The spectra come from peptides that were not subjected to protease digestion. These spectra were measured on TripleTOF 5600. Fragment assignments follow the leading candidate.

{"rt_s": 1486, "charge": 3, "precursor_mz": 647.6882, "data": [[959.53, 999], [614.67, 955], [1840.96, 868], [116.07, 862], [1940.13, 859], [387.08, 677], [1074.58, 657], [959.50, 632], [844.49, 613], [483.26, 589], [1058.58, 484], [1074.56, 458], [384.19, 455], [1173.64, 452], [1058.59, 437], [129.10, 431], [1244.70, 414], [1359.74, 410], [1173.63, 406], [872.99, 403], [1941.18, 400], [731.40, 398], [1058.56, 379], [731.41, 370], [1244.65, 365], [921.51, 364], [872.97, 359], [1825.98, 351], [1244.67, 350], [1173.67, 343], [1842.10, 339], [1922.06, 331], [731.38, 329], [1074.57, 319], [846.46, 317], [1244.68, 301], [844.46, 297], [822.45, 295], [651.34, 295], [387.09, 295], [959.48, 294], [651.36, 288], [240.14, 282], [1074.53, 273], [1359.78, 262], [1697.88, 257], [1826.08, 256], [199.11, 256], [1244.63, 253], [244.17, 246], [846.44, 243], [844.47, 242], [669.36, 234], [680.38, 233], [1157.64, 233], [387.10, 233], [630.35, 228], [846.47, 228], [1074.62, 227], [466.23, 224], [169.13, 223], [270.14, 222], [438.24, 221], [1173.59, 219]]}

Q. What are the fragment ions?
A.
116.07 → y1
244.17 → y2
846.46 → y7
959.53 → y8
1074.56 → y9
1173.63 → y10
1359.74 → y12
680.38 → y12^2+
822.45 → y15^2+
872.97 → y16^2+
921.51 → y17^2+
614.67 → y17^3+
483.26 → b5
669.36 → b7
1697.88 → b16
1825.98 → b17
466.23 → b5-NH3
651.34 → b7-H2O
169.13 → a2
270.14 → internal PTA
384.19 → internal PTAN

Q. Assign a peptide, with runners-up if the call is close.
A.
1. VPTANVSVVDLTCRLEKP - 99%